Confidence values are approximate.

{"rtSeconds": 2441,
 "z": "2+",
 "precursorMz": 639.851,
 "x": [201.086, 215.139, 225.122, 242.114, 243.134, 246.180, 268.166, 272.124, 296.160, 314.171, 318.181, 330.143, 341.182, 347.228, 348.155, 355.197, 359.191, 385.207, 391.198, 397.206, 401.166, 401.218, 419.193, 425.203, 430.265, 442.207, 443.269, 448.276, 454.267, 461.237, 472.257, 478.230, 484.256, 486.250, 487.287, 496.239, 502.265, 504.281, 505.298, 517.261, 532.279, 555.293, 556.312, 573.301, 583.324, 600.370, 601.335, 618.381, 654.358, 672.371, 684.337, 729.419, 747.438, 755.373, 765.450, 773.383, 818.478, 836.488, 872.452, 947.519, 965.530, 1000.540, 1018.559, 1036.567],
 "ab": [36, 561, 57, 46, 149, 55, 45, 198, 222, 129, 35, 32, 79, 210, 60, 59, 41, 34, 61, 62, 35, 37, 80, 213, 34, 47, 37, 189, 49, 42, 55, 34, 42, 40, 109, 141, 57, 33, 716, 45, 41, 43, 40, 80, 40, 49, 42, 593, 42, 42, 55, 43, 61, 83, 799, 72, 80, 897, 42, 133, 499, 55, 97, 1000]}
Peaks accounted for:
m/z 246.180: y2+ +VK
m/z 347.228: y3+ +T
m/z 448.276: y4+ +T
m/z 505.298: y5+ +G
m/z 618.381: y6+ +L
m/z 765.450: y7+ +F
m/z 836.488: y8+ +A
m/z 965.530: y9+ +E
m/z 1036.567: y10+ +A
m/z 243.134: b2+ +EI
m/z 314.171: b3+ +A
m/z 430.265: y4-H2O+
m/z 487.287: y5-H2O+
m/z 600.370: y6-H2O+
m/z 747.438: y7-H2O+
m/z 818.478: y8-H2O+
m/z 947.519: y9-H2O+
m/z 1018.559: y10-H2O+
m/z 225.122: b2-H2O+
m/z 296.160: b3-H2O+
m/z 425.203: b4-H2O+
m/z 496.239: b5-H2O+
m/z 215.139: a2+
m/z 201.086: internal AE
m/z 272.124: internal AEA
m/z 318.181: internal FLG
m/z 330.143: internal EAF-H2O
m/z 348.155: internal EAF
m/z 359.191: internal GTTV
m/z 385.207: internal IAEA
m/z 419.193: internal AEAF
m/z 461.237: internal EAFL
Shortlist:
#1 EIAEAFLGTTVK (confidence 99%)
Explained intensity: 83%; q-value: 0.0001

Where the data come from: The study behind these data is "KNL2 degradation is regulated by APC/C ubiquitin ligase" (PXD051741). The sample was sourced from Arabidopsis thaliana. Peptides were produced with trypsin as the protease. Instrument | maXis.